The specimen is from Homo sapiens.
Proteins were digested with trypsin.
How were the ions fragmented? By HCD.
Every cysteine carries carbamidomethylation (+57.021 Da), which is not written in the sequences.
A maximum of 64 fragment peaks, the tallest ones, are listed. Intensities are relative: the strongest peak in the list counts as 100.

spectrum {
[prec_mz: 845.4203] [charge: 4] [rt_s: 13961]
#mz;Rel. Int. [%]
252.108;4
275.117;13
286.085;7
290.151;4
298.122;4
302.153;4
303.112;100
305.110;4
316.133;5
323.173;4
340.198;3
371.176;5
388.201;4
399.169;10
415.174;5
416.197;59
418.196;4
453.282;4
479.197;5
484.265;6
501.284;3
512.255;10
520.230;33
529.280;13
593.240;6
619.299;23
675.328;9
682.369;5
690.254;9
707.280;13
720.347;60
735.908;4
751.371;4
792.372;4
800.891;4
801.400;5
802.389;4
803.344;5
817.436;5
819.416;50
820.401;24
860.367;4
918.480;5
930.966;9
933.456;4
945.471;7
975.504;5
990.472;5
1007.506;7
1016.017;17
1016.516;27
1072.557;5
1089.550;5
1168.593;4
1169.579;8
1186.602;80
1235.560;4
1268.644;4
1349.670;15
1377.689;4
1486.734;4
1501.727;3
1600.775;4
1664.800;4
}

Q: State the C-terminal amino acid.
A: R = arginine.

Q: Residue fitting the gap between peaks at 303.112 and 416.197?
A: The gap equals 113.085 and corresponds to leucine or isoleucine (L/I), which has a residue mass of 113.084.

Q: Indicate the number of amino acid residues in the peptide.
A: Peptide length = 30 residues.

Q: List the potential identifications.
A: NGMIIPSMYNNLGLFINHYPNGVVTVNCAR
Match confidence: high, 99%

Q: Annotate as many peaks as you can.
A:
303.112: b3
1186.602: y11
720.347: y6
416.197: b4
819.416: y7
520.230: y4
1016.516: y18^2+ iso1
619.299: y5
1016.017: y18^2+
1349.670: y12
707.280: int(PSMYNN)
529.280: b5
275.117: a3
512.255: b5-NH3
399.169: b4-NH3
675.328: y12^2+
930.966: y16^2+
1169.579: y11-NH3
286.085: b3-NH3
1007.506: y18-NH3^2+
593.240: int(PSMYN)
415.174: int(NHY)
1072.557: y19^2+
316.133: int(PSM)
801.400: y7-H2O
975.504: y9
918.480: y8
1089.550: y10
479.197: int(PSMY)
388.201: a4
792.372: y14-NH3^2+
1235.560: b11
800.891: y14^2+
298.122: int(PSM-H2O)
802.389: y7-NH3
302.153: int(GMI)
1600.775: y14
1486.734: y13
252.108: y4-NH3^2+
1168.593: y11-H2O
501.284: a5
1501.727: b14-NH3

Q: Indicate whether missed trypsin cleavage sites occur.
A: Zero.

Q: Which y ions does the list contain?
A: y4, y5, y6, y7, y8, y9, y10, y11, y12, y13, y14, y16, y18 and y19.

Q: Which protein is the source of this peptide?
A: Periostin (POSTN, Q15063), residues 181 to 210.

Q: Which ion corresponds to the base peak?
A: You are looking at b3 at m/z 303.112, which corresponds to the first 3 residues (NGM), charge 1+.